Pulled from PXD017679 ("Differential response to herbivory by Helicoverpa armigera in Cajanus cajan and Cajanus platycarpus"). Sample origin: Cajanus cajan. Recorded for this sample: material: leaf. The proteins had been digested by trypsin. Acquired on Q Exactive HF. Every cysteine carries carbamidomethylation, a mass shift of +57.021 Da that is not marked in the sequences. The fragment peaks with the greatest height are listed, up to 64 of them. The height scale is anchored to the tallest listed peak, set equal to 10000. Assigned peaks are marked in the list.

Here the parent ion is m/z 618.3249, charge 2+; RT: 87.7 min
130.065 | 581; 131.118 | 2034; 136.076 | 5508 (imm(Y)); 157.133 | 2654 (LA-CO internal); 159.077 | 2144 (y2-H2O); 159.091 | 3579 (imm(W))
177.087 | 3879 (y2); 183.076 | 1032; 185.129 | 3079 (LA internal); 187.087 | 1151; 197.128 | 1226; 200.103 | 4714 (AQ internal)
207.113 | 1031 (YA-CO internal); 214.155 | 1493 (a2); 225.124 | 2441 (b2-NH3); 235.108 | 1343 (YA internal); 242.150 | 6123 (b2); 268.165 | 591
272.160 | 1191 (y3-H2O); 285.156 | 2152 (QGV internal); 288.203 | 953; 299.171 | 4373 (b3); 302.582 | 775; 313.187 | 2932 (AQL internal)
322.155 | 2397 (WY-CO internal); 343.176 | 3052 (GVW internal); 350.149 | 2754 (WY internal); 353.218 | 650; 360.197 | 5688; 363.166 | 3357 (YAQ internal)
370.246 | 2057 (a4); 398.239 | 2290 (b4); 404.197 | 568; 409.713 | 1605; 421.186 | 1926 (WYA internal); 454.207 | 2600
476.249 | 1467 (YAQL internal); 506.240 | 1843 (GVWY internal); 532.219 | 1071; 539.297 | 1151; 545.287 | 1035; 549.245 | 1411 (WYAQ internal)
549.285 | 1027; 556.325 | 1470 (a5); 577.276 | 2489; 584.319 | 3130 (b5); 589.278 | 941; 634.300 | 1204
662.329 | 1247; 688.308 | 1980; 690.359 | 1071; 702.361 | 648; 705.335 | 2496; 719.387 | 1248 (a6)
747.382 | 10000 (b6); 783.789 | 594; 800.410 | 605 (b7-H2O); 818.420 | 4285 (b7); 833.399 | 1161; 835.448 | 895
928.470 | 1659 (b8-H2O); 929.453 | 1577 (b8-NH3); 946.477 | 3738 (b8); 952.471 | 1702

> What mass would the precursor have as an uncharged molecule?
1234.635 Da, obtained as 2 × (m/z − 1.00728).

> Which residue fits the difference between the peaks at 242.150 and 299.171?
The residue mass of glycine (G) is 57.021, which matches the gap of 57.021.

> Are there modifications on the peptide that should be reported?
No, none to report.

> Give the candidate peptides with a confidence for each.
1. IQGVWYAQLAS [very high]

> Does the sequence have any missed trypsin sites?
Zero missed sites.

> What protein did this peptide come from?
Oxygen-evolving enhancer protein 1, chloroplastic (KK1_012998, A0A151TI42), residues 259 to 269.

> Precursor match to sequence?
Taking 618.3246 as the calculated m/z, the error equals +0.5 ppm.

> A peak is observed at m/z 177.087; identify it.
m/z 177.087: y2, the last 2 residues (AS), charge 1+.